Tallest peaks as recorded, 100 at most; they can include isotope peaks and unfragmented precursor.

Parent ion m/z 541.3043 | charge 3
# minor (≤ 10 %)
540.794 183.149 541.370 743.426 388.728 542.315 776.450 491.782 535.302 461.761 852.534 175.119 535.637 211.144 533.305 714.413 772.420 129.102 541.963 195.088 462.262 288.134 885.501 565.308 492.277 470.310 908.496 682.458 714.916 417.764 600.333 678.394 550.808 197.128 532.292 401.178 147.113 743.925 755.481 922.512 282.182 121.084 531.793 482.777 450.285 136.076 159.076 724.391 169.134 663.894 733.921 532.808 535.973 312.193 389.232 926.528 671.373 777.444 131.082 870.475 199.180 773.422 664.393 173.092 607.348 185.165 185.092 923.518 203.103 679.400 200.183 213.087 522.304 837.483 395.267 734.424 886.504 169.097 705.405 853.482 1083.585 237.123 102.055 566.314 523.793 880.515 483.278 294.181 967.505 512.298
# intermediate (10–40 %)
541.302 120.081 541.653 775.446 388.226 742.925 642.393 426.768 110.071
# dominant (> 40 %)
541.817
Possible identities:
- HGTIIPITRDELTR - almost certain, 99%
Modified residues: none
Error: -2.3 ppm
Backbone bonds with an ion: 6 of 13
Observed mass: 1620.891 Da
Order not fixed by the main ion series: P6-T13
Peak labels:
102.06,imm E
110.07,imm H
175.12,y1
195.09,b2
294.18,internal PIT-H2O
312.19,internal PIT
401.18,internal RDE
522.30,b5
535.30,prec-H2O+++
535.64,prec-H2O+++ isotope
535.97,prec-H2O+++ 2nd isotope
541.30,prec+++
550.81,y9++
607.35,y10++
663.89,y11++
664.39,y11++ isotope
705.41,y12-H2O++
714.41,y12++
714.92,y12++ isotope
724.39,b13++
733.92,y13-H2O++
734.42,y13-H2O++ isotope
742.93,y13++
743.43,y13++ isotope
743.93,y13++ 2nd isotope
1083.59,y9-NH3
Probable co-eluting peptide: ETPITAPVVR/2 at m/z 541.81, with y4 470.31, y6 642.39, y7 755.48, y8 852.53

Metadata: Proteolysis was carried out with trypsin. The fragmentation method was HCD, and the measurements were made on Orbitrap Exploris 480.